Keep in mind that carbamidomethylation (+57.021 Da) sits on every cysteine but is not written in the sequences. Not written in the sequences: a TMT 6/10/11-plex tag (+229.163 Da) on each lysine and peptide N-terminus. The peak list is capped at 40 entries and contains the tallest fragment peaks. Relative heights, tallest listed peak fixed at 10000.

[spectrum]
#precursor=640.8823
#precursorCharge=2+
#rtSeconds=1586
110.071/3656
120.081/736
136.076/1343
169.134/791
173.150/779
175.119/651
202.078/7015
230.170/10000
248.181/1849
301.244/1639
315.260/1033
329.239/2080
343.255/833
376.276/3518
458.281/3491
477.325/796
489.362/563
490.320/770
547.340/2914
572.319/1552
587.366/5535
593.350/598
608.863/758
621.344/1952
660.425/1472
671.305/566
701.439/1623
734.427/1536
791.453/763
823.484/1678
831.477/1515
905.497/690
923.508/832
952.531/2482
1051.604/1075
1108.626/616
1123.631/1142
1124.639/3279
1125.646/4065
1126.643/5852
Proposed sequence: VEYLGNK
Match confidence: almost certain, 99%
Error: -3.2 ppm
Matched intensity: 44%
Backbone bonds with an ion: 6 of 6
Marked peaks: imm Y at 136.076 | cleaved tag at 230.170 | a1 at 301.244 | b1 at 329.239 | y1 at 376.276 | b2 at 458.281 | y2 at 490.320 | y3 at 547.340 | a3 at 593.350 | b3 at 621.344 | y4 at 660.425 | b4 at 734.427 | b5 at 791.453 | y5 at 823.484 | b6 at 905.497 | y6 at 952.531

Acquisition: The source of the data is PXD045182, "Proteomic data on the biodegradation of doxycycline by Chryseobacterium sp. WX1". The specimen is from Chryseobacterium sp. P567. Conditions of this sample: strain: WX1; material: cells; time: 24 h; medium: doxycycline degradation medium. Proteolysis: trypsin. Setup: Orbitrap Exploris 480, HCD.